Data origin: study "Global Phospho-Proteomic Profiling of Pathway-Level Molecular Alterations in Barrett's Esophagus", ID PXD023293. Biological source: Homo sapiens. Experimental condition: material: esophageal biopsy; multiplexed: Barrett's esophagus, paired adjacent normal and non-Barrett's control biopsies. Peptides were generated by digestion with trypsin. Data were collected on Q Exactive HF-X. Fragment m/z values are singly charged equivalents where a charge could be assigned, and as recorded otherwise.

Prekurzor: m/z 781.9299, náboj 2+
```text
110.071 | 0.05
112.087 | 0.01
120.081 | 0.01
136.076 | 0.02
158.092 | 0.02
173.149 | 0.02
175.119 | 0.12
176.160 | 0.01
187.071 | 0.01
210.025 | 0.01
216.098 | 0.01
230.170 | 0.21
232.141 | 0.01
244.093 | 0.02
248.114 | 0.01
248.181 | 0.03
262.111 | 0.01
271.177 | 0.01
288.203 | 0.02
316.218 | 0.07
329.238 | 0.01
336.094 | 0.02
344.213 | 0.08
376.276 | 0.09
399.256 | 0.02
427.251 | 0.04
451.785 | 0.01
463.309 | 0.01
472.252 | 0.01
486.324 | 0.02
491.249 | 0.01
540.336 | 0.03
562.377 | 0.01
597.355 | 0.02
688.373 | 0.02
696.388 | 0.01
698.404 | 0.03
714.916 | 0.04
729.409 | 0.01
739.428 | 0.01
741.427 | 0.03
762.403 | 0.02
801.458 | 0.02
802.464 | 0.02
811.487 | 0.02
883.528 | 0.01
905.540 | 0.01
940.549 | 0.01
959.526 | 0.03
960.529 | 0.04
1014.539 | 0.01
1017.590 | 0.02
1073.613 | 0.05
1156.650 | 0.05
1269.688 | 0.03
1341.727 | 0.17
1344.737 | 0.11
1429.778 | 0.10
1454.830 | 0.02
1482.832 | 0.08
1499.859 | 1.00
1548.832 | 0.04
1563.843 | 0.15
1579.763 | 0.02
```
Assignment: (tmt)-NM(ox)LGTLAGANSLR (fairly high)
Modified residues: a TMT 6/10/11-plex tag on the N-terminus and oxidation on M2
Formula: C62[13C]4H116N19[15N]O21S
Calculated monoisotopic mass: 1561.8449 Da
Intensity explained: 24%
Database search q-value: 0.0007
From protein: Plakophilin-1 (PKP1, Q13835)
Protein's organism: Homo sapiens
Observed mass: 1561.845 Da
Order taken from the database: G4-T5, A7-S11
Explained peaks: 112.087 -> immonium R-NH3, 158.092 -> y_1-NH3, 175.119 -> y_1, 230.170 -> cleaved tag, 271.177 -> y_2-NH3, 288.203 -> y_2, 316.218 -> a_1, 344.213 -> b_1, 427.251 -> b_2-CH4SO, 472.252 -> y_4-NH3, 491.249 -> b_2, 540.336 -> b_3-CH4SO, 597.355 -> b_4-CH4SO, 688.373 -> y_7, 698.404 -> b_5-CH4SO, 762.403 -> b_5, 801.458 -> y_8, 811.487 -> b_6-CH4SO, 959.526 -> y_10